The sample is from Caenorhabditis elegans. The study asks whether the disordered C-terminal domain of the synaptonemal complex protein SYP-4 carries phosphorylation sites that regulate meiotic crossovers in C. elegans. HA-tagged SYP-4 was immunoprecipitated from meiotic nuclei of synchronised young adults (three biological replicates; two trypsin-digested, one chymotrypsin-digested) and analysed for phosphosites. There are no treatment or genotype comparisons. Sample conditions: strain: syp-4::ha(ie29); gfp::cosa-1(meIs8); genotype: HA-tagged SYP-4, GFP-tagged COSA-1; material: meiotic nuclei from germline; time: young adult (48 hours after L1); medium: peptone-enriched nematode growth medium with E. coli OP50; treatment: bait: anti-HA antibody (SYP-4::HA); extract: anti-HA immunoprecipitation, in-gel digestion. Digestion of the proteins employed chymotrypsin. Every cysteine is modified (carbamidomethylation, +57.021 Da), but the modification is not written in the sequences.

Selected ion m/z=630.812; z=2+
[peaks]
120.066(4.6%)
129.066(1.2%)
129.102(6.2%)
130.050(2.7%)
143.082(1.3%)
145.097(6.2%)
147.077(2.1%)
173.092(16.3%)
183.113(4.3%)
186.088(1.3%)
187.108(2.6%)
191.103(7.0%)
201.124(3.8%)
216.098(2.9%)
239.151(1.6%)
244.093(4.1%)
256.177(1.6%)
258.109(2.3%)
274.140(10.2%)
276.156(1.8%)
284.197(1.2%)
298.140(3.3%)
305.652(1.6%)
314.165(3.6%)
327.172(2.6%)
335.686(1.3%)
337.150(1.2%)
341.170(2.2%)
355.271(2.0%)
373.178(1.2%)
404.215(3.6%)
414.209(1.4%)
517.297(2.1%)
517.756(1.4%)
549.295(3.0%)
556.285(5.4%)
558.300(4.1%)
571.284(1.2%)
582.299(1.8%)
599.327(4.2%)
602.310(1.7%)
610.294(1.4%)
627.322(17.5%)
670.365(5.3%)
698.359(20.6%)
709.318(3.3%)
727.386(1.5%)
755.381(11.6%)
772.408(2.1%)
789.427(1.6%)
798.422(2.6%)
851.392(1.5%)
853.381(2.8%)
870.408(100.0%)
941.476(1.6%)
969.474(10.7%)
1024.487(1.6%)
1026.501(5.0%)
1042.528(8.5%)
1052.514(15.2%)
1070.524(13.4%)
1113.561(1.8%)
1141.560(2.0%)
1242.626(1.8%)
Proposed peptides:
1) VRDANAAGDVTAT - 99%
Modified residues: none | Molecular formula: C50H85N17O21 | Explained intensity: 79% | Observed mass: 1259.609 Da | Termini: one end was not made by the enzyme | Order taken from the database: V1-R2, D3-N5
Explained peaks:
120.066	y1
191.103	y2
256.177	b2
556.285	b5
627.322	b6
314.165	b6++
698.359	b7
755.381	b8
870.408	b9
969.474	b10
1070.524	b11
1141.560	b12
571.284	b12++
173.092	y2-H2O
274.140	y3-H2O
239.151	b2-NH3
610.294	b6-NH3
305.652	b6-NH3++
341.170	b7-NH3++
853.381	b9-NH3
1052.514	b11-H2O
599.327	a6
670.365	a7
727.386	a8
941.476	a10
1042.528	a11
1113.561	a12
129.066	internal AG
143.082	internal AA
183.113	internal VT-H2O
186.088	internal AN
201.124	internal VT
244.093	internal AGD